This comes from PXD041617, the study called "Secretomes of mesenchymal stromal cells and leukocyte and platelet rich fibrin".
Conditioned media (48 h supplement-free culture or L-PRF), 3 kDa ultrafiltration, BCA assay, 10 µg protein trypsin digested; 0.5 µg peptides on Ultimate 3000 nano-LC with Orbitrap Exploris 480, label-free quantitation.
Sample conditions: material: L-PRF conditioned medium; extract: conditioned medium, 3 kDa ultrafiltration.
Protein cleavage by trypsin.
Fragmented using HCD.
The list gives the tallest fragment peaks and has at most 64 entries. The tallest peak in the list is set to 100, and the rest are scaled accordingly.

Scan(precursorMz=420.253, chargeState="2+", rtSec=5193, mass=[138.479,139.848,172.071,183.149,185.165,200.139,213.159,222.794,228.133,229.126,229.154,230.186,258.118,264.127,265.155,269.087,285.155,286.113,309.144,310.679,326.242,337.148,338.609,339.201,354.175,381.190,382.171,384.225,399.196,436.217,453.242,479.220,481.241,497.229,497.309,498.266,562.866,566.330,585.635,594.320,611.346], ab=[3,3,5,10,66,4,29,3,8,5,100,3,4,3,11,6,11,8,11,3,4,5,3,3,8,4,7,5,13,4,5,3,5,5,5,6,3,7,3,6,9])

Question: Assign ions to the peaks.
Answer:
229.154,y2 +PI
213.159,b2 +LV
326.242,b3 +I
497.309,b5 +NG
611.346,b6 +N
497.229,y5-NH3
594.320,b6-NH3
185.165,a2
172.071,int NG
200.139,int IN-CO
228.133,int IN
285.155,int ING
286.113,int NGN
384.225,int VING
399.196,int INGN

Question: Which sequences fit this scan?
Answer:
1. LVINGNPI: 90%

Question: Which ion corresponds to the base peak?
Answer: Identity of m/z 229.154: y2 - the last 2 residues (PI), charge 1+.

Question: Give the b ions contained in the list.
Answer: b2, b3, b5 and b6.

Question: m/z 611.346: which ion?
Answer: m/z 611.346 represents b6, namely the first 6 residues (LVINGN), charge 1+.

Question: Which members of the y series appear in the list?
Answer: y2.